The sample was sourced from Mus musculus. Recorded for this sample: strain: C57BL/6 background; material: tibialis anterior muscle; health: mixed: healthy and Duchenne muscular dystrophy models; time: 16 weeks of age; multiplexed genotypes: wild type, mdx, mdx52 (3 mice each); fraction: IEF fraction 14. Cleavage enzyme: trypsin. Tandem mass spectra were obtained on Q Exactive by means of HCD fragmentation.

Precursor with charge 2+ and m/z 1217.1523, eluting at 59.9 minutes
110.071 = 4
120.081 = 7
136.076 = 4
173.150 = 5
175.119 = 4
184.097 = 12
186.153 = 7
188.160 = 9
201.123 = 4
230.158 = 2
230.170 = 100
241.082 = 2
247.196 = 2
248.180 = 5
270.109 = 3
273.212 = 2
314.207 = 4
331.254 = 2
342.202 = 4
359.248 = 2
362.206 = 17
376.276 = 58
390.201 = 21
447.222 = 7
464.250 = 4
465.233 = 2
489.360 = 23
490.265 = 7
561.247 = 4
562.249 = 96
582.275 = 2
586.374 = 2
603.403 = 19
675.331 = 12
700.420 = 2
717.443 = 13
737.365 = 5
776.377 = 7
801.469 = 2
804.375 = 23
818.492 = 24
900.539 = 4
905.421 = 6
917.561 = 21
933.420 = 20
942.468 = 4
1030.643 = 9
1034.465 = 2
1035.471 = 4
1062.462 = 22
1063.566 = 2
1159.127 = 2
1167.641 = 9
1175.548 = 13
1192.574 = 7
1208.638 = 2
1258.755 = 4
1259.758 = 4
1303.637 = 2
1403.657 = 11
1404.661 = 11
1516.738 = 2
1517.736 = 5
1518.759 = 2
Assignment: [TMT6plex]-C[Carbamidomethyl]GDLEEELK[Succinyl]IVTNNLK[TMT6plex] (90%)
Mass error: +1.1 ppm | Cleavages seen: 15 of 15 | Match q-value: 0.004 | From protein: Tropomyosin beta chain (Tpm2, P58774) | Location: 190-205 | Order not fixed by the main ion series: none
Fragment matches: 376.276 = y1 | 489.360 = y2 | 603.403 = y3 | 717.443 = y4 | 818.492 = y5 | 917.561 = y6 | 1030.643 = y7 | 1258.755 = y8 | 390.201 = b1 | 447.222 = b2 | 562.249 = b3 | 675.331 = b4 | 804.375 = b5 | 933.420 = b6 | 1062.462 = b7 | 1175.548 = b8 | 1403.657 = b9 | 1516.738 = b10 | 359.248 = y1-17 | 586.374 = y3-17 | 700.420 = y4-17 | 801.469 = y5-17 | 900.539 = y6-17 | 362.206 = a1 | 776.377 = a5 | 905.421 = a6 | 1034.465 = a7 | 1208.638 = parent-17^2+ | 201.123 = internal VT | 314.207 = internal IVT | 342.202 = internal LK[Succinyl] | 230.170 = whole tag | 1259.758 = y8 isotope | 1404.661 = b9 isotope